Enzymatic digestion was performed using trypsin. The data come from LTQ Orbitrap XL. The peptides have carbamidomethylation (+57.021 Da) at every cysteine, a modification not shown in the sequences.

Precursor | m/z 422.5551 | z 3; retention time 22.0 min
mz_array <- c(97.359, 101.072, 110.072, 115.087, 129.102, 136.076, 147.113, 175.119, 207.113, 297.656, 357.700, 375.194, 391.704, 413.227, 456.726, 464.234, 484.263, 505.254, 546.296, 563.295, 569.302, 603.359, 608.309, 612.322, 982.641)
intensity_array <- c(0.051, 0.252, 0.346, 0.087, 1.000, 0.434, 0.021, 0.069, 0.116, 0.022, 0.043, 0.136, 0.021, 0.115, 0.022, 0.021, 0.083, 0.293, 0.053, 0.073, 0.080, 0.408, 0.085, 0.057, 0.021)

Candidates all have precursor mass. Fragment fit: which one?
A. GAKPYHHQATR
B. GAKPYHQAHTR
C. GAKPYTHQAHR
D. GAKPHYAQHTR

GAKPYHQAHTR (B).

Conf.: confident, 99%
Annotated peaks: y1 = 175.119, y3 = 413.227, y3^2 = 207.113, y4 = 484.263, y5 = 612.322, y6^2 = 375.194, y7^2 = 456.726, y8^2 = 505.254, y9^2 = 569.302, b7^2 = 391.704, y5-18^2 = 297.656, a2 = 101.072, imm(H) = 110.072, imm(Y) = 136.076